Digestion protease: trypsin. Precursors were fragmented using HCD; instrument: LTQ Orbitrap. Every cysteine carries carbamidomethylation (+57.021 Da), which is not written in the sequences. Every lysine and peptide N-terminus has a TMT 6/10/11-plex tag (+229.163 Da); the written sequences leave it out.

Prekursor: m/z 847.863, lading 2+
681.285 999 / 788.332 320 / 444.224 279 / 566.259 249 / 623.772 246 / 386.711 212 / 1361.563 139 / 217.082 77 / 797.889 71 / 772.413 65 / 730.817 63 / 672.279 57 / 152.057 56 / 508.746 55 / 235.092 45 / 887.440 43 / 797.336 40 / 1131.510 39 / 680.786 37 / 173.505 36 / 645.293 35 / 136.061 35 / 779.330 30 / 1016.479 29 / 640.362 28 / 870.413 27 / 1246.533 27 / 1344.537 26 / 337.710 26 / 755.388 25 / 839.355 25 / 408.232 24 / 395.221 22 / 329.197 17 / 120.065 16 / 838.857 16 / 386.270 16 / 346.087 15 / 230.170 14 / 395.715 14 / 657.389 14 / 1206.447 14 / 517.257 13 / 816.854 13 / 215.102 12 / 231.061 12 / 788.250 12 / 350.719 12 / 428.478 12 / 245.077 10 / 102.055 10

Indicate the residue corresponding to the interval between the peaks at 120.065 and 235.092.
Measured gap 115.027 versus residue mass 115.027: a match to aspartate (D).

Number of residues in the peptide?
It has 13 residues.

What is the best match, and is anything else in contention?
RAAEDDEDDDVDT (99%)

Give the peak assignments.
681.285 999 b10++ / 788.332 320 b12++ / 444.224 279 b6++ / 566.259 249 b8++ / 623.772 246 b9++ / 386.711 212 ? / 1361.563 139 b10 / 217.082 77 y2-H2O / 797.889 71 ? / 772.413 65 b5 / 730.817 63 b11++ / 672.279 57 b10-H2O++ / 152.057 56 ? / 508.746 55 b7++ / 235.092 45 y2 / 887.440 43 b6 / 797.336 40 ? / 1131.510 39 b8 / 680.786 37 ? / 173.505 36 ? / 645.293 35 ? / 136.061 35 ? / 779.330 30 b12-H2O++ / 1016.479 29 b7 / 640.362 28 b4-NH3 / 870.413 27 b6-NH3 / 1246.533 27 b9 / 1344.537 26 b10-NH3 / 337.710 26 ? / 755.388 25 b5-NH3 / 839.355 25 precursor-NH3++ / 408.232 24 ? / 395.221 22 ? / 329.197 17 ? / 120.065 16 y1 / 838.857 16 precursor-H2O++ / 386.270 16 b1 / 346.087 15 internal-DDD / 230.170 14 tag ion / 395.715 14 ? / 657.389 14 b4 / 1206.447 14 ? / 517.257 13 ? / 816.854 13 ? / 215.102 12 internal-DV / 231.061 12 internal-DD / 788.250 12 ? / 350.719 12 ? / 428.478 12 ? / 245.077 10 internal-ED / 102.055 10 y1-H2O

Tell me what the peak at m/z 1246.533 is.
Peak m/z 1246.533 -> b9: the first 9 residues (RAAEDDEDD), charge 1+.

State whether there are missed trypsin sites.
1; cleavage was missed after R1.

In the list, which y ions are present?
y1 and y2.

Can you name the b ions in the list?
b1, b4, b5, b6, b7, b8, b9, b10, b11 and b12.